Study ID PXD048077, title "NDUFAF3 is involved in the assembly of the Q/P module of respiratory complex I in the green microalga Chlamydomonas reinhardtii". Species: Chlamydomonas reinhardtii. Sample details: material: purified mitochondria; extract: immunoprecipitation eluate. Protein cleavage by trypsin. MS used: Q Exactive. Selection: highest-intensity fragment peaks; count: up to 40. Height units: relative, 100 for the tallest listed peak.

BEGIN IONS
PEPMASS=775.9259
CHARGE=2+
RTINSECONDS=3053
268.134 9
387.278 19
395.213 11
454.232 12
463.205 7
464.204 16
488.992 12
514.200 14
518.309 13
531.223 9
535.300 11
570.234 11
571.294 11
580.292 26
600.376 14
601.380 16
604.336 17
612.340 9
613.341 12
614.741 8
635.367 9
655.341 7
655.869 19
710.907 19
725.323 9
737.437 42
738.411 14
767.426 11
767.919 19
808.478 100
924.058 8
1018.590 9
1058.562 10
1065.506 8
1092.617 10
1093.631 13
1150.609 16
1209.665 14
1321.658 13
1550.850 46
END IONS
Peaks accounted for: y(3)+ 387.278, y(9)++ 518.309, y(5)+ 600.376, y(11)++ 604.336, y(6)+ 737.437, parent-NH3++ 767.426, y(7)+ 808.478, y(9)-NH3+ 1018.590, b(10)+ 1065.506, y(10)+ 1092.617, parent+ 1550.850
Peptide: MLVDGNLAHNVLVR
Assignment confidence: secure
Modifications: none
Precursor error: -1.7 ppm
Cleavages seen: 8 of 13
Source protein: NADH dehydrogenase [ubiquinone] 1 alpha subcomplex subunit 12 (CHLRE_11g467767v5, Q6UP31)
Position in protein: 31-44
Neutral mass: 1549.837 Da
Order not fixed by the main ion series: M1-V3, N6-L7, L12-R14